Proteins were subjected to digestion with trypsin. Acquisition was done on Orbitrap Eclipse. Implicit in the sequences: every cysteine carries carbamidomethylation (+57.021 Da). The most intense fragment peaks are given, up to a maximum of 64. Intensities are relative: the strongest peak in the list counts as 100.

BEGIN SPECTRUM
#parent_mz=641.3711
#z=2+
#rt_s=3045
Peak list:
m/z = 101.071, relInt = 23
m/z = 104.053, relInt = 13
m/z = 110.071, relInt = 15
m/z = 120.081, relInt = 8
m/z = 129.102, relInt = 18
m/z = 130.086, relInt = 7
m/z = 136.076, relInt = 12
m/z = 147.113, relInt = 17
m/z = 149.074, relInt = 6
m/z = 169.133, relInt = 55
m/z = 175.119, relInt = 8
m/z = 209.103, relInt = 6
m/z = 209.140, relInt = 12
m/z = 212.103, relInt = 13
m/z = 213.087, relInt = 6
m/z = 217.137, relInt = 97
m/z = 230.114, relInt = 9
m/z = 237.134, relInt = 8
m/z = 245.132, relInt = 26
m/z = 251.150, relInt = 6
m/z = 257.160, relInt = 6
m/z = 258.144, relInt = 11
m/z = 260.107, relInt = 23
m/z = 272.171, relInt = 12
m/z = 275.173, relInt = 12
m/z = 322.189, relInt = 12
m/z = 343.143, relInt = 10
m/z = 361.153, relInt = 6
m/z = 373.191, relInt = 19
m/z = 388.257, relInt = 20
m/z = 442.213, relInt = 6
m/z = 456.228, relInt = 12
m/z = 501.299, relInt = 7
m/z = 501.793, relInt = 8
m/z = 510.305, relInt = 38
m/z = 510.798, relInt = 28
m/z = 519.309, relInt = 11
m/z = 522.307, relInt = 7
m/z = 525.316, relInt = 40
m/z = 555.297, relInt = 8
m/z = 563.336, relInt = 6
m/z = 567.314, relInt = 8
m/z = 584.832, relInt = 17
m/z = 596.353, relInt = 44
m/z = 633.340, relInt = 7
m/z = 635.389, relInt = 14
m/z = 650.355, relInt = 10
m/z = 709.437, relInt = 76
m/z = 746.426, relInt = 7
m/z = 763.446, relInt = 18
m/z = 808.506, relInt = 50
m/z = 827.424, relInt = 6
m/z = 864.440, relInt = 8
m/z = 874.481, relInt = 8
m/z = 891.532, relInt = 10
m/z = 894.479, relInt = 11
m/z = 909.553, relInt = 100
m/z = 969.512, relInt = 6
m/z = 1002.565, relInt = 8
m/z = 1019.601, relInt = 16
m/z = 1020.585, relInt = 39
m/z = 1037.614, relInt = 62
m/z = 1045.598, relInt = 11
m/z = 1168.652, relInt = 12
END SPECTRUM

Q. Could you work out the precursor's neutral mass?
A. 1280.728 Da, i.e. (m/z − 1.00728) × 2.

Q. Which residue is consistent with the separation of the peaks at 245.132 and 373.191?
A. A difference of 128.059 is observed; it matches glutamine (Q), residue mass 128.059.

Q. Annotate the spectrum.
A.
- y1 +K, 147.113
- y2 +Q, 275.173
- y3 +L, 388.257
- y4 +H, 525.316
- y5 +A, 596.353
- y6 +L, 709.437
- y7 +V, 808.506
- y8 +T, 909.553
- y9 +Q, 1037.614
- y9 2+, 519.309
- y10 +M, 1168.652
- y10 2+, 584.832
- b2 +IM, 245.132
- b3 +Q, 373.191
- b8, 894.479
- y1-H2O, 129.102
- y1-NH3, 130.086
- y2-H2O, 257.160
- y2-NH3, 258.144
- y9-H2O, 1019.601
- y9-NH3, 1020.585
- y9-H2O 2+, 510.305
- y9-NH3 2+, 510.798
- b4-H2O, 456.228
- b5-H2O, 555.297
- a2, 217.137
- int. AH, 209.103
- int. QT-H2O, 212.103
- int. QT, 230.114
- int. HL, 251.150
- int. MQ, 260.107
- int. LAH, 322.189
- int. MQT-H2O, 343.143
- int. MQT, 361.153
- Q immonium, 101.071
- M immonium, 104.053
- H immonium, 110.071

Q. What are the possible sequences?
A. IMQTVLAHLQK
Estimated confidence: very strong

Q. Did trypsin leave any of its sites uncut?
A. The peptide contains none.

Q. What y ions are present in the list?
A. y1, y2, y3, y4, y5, y6, y7, y8, y9 and y10.

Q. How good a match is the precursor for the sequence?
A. theoretical_mz=641.3710; error=+0.1 ppm.

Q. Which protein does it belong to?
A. Uncharacterized protein (TGME49_309600, A0A125YR84), residues 603 to 613.